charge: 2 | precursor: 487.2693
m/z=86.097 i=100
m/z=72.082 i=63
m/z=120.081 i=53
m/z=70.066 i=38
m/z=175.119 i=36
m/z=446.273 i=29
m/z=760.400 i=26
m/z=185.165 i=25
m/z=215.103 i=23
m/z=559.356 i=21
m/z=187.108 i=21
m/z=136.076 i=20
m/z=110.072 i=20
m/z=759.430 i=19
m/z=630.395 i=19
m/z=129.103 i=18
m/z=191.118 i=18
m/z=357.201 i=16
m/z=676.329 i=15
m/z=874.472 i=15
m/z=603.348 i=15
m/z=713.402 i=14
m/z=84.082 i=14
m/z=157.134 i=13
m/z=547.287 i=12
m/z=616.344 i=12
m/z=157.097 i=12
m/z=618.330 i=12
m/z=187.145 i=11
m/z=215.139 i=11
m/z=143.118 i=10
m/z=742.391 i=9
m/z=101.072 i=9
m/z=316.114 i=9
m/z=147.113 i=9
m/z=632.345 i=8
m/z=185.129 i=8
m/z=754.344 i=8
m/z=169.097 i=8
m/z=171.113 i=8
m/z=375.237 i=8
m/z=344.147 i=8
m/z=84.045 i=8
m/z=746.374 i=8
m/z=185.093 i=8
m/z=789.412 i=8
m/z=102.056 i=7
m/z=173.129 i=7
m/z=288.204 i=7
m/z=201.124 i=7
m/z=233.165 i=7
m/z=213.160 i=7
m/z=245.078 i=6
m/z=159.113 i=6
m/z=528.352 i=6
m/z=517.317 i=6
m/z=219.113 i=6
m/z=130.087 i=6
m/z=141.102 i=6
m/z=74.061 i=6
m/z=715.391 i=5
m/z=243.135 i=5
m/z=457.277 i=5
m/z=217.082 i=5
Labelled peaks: 72.082 imm(V); 84.045 imm(E-H2O); 86.097 imm(L/I); 102.056 imm(E); 175.119 y1; 187.108 a2; 215.103 b2; 288.204 y2; 316.114 int. DEA; 344.147 b3; 375.237 y3; 446.273 y4; 559.356 y5; 630.395 y6; 759.430 y7; 874.472 y8
Possible peptides:
  VDEAIASLR (prob. 99%)
Modified residues: none; Formula: C41H72N12O15; Precursor mass error: +0.0 ppm; Matched intensity: 41%; Cleavages seen: 8 of 8; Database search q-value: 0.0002; Taxon: Sordaria macrospora; Neutral mass: 972.524 Da

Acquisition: Organism(s): Sordaria macrospora. Recorded for this sample: material: mycelium; medium: biomalt maize medium (BMM), liquid; time: 3 days growth; extract: anti-TagRFP-T pulldown, in-gel tryptic digest. The proteins had been digested by trypsin. Acquisition instrument: Q Exactive HF. Processing: isotope clusters collapsed and converted to charge 1; other peaks left as measured.